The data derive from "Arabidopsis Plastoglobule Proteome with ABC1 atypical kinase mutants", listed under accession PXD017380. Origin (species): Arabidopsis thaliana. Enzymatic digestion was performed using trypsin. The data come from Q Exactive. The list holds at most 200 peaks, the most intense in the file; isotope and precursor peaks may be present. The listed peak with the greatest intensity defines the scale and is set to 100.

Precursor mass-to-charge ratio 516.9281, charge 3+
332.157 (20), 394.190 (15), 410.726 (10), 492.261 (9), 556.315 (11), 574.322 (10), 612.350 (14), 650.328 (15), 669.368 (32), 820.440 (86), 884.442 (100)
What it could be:
- YAAM[+15.9949]LVPHQM[+15.9949]SLR | 90%
Molecular formula: C67H109N19O19S2
Monoisotopic mass: 1547.7589 Da
Error: +2.3 ppm
Explained intensity: 70%
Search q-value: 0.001
Precursor neutral mass: 1547.762 Da
Stretches of unproven order: Y1-L5, Q9-R13
Peak annotations:
394.19	y6²⁺
492.26	y8²⁺
650.33	y5
820.44	y7-CH4SO
884.44	y7